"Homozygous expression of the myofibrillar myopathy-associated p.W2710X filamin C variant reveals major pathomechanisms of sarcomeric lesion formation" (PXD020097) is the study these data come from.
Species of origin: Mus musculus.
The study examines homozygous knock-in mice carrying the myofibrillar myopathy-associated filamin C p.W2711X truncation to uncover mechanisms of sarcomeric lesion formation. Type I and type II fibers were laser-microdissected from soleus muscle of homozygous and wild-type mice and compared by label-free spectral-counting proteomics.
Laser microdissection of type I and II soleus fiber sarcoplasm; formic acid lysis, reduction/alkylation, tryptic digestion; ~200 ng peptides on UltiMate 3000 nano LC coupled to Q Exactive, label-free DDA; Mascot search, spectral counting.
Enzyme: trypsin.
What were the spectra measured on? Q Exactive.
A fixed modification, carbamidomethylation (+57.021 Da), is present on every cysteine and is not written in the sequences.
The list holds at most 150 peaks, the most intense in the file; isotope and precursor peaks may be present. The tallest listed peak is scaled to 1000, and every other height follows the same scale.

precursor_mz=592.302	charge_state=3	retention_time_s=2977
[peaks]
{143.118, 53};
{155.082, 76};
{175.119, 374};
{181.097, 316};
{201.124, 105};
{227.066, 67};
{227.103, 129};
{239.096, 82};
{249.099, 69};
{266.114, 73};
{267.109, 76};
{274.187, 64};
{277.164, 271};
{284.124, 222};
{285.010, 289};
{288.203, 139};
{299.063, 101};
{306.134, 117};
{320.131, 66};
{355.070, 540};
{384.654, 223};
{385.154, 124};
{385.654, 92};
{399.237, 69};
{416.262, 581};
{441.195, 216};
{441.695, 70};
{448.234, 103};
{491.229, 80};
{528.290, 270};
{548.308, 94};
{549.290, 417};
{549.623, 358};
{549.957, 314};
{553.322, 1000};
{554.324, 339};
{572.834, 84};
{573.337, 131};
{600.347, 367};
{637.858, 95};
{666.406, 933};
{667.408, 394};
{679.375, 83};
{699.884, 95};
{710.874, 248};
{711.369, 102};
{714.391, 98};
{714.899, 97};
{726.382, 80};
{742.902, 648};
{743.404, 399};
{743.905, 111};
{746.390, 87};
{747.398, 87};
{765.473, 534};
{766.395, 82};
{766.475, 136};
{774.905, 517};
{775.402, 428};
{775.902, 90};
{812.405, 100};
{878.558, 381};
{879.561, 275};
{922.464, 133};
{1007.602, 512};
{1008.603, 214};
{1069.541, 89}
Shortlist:
#1 [+27.9949]-TPGAM[+15.9949]EHELVLHQLR, moderate
#2 T[+27.9949]PGAM[+15.9949]EHELVLHQLR, very low
Neutral mass: 1773.884 Da
Annotated peaks under the best match:
- int PG, 155.082
- y(1), 175.119
- b(2), 227.103
- int EH-H2O, 249.099
- b(3)-H2O, 266.114
- int EH, 267.109
- y(4)²⁺, 277.164
- b(3), 284.124
- y(2), 288.203
- b(7)²⁺, 384.654
- b(7)²⁺ M+1, 385.154
- b(7)²⁺ M+2, 385.654
- y(3)-NH3, 399.237
- y(3), 416.262
- y(14)³⁺, 549.290
- y(14)³⁺ M+1, 549.623
- y(14)³⁺ M+2, 549.957
- y(4), 553.322
- y(4) M+1, 554.324
- y(9)²⁺, 572.834
- y(5), 666.406
- y(5) M+1, 667.408
- y(11)²⁺, 710.874
- y(11)²⁺ M+1, 711.369
- y(12)-CH4SO²⁺, 714.391
- y(12)-CH4SO²⁺ M+1, 714.899
- y(13)-CH4SO²⁺, 742.902
- y(13)-CH4SO²⁺ M+1, 743.404
- y(13)-CH4SO²⁺ M+2, 743.905
- y(12)²⁺, 746.390
- y(6), 765.473
- y(13)-NH3²⁺, 766.395
- y(6) M+1, 766.475
- y(13)²⁺, 774.905
- y(13)²⁺ M+1, 775.402
- y(13)²⁺ M+2, 775.902
- y(7), 878.558
- y(7) M+1, 879.561
- y(8), 1007.602
- y(8) M+1, 1008.603